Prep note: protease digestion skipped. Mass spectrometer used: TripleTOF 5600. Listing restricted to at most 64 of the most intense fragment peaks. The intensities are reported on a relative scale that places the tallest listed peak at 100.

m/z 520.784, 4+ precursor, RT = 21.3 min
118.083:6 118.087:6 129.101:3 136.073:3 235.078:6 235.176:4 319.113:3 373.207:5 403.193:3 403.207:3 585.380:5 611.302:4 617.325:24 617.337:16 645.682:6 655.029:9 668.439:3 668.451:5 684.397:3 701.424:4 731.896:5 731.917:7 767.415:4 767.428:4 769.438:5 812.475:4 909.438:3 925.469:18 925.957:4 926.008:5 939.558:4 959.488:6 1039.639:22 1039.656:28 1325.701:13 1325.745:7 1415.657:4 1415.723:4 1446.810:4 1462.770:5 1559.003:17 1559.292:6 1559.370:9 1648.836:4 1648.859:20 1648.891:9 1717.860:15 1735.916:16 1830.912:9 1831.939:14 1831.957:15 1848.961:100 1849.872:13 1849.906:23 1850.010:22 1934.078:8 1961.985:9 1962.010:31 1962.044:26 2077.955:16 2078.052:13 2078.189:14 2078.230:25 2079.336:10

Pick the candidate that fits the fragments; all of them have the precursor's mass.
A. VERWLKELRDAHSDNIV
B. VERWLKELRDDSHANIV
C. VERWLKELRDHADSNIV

Answer: C
Matched fragment ions of the b and y series: 10 for A, 9 for B and 13 for C.

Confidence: firm
Fragment assignments:
118.09 y1
617.33 b15^3+
655.03 b16^3+
684.40 b5
731.90 b11^2+
767.42 b12^2+
812.48 b6
925.47 b15^2+
925.96 b15^2+ isotope
1325.75 b10
1462.77 b11
1648.86 b13
1717.86 b14-H2O
1735.92 b14
1831.94 b15-H2O
1849.91 b15